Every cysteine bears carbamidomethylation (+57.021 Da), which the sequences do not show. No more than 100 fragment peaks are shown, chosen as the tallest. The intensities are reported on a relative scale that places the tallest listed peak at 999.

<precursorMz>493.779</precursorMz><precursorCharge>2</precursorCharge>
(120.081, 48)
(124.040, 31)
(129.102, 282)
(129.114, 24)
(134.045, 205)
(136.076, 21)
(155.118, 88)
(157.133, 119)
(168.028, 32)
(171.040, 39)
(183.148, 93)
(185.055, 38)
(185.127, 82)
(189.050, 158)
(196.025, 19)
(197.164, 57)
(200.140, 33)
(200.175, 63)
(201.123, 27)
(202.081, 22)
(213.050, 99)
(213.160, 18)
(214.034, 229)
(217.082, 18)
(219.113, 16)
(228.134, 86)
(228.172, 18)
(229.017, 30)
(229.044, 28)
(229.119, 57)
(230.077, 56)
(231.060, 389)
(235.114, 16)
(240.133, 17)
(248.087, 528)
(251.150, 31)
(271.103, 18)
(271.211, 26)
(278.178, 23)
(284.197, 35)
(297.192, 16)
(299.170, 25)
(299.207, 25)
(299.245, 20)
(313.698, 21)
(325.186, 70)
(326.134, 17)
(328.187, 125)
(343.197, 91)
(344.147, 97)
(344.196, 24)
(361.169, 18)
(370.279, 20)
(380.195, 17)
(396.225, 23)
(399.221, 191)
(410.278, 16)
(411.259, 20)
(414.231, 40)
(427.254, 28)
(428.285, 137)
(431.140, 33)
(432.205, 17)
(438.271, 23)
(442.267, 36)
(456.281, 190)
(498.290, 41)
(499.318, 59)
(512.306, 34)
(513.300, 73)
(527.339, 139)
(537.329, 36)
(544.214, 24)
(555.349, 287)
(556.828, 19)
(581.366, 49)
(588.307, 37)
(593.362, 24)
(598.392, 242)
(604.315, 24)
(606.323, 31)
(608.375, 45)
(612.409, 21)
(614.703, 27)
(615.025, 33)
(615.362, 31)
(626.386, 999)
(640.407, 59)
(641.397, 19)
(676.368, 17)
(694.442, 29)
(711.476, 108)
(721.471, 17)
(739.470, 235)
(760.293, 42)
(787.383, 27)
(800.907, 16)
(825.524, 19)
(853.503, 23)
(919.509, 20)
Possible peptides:
1. KVDIVAIND | 0.99
Formula: C43H75N11O15
Calculated monoisotopic mass: 985.5444 Da
Intensity explained: 63%
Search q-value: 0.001
Source protein: Glyceraldehyde-3-phosphate dehydrogenase (GAPDH, P04406)
Location: 27-35
Residues the ladder does not order: K1-V2
What each peak is:
  134.045 y1 +D
  248.087 y2 +N
  361.169 y3 +I
  432.205 y4 +A
  228.172 b2 +KV
  343.197 b3 +D
  456.281 b4 +I
  555.349 b5 +V
  278.178 b5++
  626.386 b6 +A
  313.698 b6++
  739.470 b7 +I
  230.077 y2-H2O
  231.060 y2-NH3
  344.147 y3-NH3
  325.186 b3-H2O
  438.271 b4-H2O
  608.375 b6-H2O
  200.175 a2
  428.285 a4
  598.392 a6
  711.476 a7
  157.133 int AI-CO
  185.127 int AI
  200.140 int IN-CO
  201.123 int DI-CO
  213.160 int IV
  228.134 int IN
  229.119 int DI
  284.197 int IVA
  299.170 int AIN
  328.187 int VDI
  399.221 int DIVA
  427.254 int VDIV

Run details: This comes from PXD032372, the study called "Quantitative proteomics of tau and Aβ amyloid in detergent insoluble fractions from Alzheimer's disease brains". Taxonomy: Homo sapiens. 1% sarkosyl extraction of frontal cortex, 100,000g pellet, trypsin or Lys-N digestion, stable isotope labelled standards, label-free LC-MS/MS on Orbitrap. Conditions of this sample: material: frontal cortex; clinical group: Alzheimer's disease. Protease: Lys-N. Data were collected with HCD fragmentation on Orbitrap Eclipse.